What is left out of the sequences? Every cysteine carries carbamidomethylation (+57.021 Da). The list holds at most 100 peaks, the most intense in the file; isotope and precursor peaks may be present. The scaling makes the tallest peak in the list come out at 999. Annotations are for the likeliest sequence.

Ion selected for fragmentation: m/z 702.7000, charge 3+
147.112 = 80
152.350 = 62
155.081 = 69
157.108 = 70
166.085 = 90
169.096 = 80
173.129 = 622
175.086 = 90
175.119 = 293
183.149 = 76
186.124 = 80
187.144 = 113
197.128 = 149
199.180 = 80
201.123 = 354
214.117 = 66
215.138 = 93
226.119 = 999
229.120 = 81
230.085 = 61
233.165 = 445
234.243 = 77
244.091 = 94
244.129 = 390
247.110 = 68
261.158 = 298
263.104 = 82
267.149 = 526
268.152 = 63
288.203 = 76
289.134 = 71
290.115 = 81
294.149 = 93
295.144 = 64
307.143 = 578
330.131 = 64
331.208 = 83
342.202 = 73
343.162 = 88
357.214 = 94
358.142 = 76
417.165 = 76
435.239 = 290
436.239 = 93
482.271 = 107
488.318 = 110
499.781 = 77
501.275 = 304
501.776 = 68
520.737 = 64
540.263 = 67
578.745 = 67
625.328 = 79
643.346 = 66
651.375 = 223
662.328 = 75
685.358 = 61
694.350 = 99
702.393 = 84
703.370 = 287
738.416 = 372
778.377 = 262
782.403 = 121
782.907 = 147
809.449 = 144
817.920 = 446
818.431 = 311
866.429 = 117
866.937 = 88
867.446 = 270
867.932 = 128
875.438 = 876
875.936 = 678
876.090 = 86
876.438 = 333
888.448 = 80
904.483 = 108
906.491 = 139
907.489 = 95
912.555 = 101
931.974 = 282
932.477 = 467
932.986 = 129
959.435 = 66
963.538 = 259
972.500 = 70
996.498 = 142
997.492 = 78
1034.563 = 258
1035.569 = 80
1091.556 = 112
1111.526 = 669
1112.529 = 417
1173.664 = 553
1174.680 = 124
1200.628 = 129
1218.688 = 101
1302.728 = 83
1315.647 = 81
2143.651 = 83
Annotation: 147.112 [y1]; 307.143 [y2]; 435.239 [y3]; 778.377 [y6]; 1034.563 [y8]; 1218.688 [y10]; 782.403 [y13++]; 817.920 [y14++]; 875.438 [y15++]; 931.974 [y16++]; 244.129 [b2]; 357.214 [b3]; 959.435 [b9]; 1200.628 [b11]; 289.134 [y2-H2O]; 290.115 [y2-NH3]; 888.448 [y7-H2O]; 866.429 [y15-H2O++]; 226.119 [b2-H2O]; 330.131 [int(EEA)]; 342.202 [int(LLD)]; 436.239 [y3 iso1]; 782.907 [y13++ iso1]; 866.937 [y15-H2O++ iso1]; 875.936 [y15++ iso1]; 876.438 [y15++ iso2]; 932.477 [y16++ iso1]; 932.986 [y16++ iso2]; 1035.569 [y8 iso1]
Putative peptide: (carb)-SLLDASEEAIKKDLDKCK (prob. 99%)
Modified residues: carbamylation on the N-terminus
Elemental formula: C88H152N24O33S
Cleavages seen: 12 of 17
Protein: Vinculin (VCL, P18206)
Residues: 721-738
Organism: Homo sapiens
Residues whose order the peaks leave open: S1-L2, S6-E8, D13-D15

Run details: This sample is of Homo sapiens origin. Recorded for this sample: material: lung tissue; clinical group: adjacent non-tumor lung; method: label-free LC-MS/MS, Q Exactive, basic reversed-phase fractionation; fraction: bRPLC fraction 01. Digestion: trypsin. Dissociation method: HCD.